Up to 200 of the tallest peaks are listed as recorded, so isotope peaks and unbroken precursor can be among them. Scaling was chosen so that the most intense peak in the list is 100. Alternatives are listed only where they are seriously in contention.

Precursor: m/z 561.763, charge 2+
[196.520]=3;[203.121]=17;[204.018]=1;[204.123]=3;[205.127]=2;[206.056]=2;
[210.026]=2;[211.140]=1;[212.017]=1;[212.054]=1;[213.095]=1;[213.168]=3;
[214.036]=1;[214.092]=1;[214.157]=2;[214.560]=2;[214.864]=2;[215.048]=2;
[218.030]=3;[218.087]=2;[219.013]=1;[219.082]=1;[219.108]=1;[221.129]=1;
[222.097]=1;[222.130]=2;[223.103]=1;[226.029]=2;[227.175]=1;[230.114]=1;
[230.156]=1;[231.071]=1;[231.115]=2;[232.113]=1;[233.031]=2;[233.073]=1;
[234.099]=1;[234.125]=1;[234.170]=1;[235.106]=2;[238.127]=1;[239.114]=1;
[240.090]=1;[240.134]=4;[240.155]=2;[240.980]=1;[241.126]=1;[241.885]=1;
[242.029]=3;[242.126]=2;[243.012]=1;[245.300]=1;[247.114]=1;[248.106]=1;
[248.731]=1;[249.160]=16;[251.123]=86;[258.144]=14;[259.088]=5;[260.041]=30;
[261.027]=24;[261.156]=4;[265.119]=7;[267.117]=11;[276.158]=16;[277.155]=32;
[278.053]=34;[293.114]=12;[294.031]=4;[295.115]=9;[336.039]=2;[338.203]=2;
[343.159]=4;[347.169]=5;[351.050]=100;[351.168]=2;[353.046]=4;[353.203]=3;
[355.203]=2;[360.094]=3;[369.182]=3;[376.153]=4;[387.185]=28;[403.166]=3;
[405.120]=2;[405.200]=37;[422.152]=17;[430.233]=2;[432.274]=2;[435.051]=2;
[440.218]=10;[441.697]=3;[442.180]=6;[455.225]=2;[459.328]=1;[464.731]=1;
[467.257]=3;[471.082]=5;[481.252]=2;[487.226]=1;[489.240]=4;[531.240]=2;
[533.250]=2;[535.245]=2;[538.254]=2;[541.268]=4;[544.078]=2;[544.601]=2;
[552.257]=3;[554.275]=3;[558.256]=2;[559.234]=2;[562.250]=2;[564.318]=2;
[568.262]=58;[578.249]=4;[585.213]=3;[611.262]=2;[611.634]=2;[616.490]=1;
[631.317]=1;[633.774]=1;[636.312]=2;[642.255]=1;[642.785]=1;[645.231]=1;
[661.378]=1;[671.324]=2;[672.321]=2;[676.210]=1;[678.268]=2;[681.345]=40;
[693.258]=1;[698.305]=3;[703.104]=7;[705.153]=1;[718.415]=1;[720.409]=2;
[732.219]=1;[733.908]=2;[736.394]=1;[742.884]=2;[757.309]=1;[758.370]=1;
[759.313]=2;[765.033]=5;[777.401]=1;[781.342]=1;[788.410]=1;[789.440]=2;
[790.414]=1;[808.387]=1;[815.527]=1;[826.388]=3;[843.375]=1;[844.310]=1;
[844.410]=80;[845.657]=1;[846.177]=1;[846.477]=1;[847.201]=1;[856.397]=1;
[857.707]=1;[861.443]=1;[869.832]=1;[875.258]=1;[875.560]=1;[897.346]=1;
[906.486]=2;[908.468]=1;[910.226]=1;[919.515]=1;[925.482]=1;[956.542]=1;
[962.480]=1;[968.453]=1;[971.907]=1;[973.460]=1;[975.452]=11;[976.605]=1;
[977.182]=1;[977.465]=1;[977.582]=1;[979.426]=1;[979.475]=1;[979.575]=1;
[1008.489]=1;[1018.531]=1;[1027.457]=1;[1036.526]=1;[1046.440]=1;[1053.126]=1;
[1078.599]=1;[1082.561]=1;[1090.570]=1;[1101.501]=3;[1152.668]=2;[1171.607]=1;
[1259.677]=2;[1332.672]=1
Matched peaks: 276.158 -> y2, 405.200 -> y3, 568.262 -> y4, 681.345 -> y5, 844.410 -> y6, 975.452 -> y7, 442.180 -> b3, 258.144 -> y2-H2O, 387.185 -> y3-H2O, 251.123 -> a2, 249.160 -> internal YL-CO, 265.119 -> internal YE-CO, 277.155 -> internal YL, 293.114 -> internal YE, 440.218 -> internal YLY
Potential peptides:
* FMYLYEEK	99%
Chemical formula: C54H75N9O15S
Explained intensity: 46%
Stretches of unproven order: E7-K8

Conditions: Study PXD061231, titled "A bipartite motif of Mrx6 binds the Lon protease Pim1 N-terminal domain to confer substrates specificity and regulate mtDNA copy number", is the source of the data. Source organism: Saccharomyces cerevisiae. Recorded for this sample: material: mitochondria. The digestion used trypsin. For these measurements the instrument was impact II. Multiply charged fragments may be listed at their singly charged m/z, since the data were charge-deconvoluted.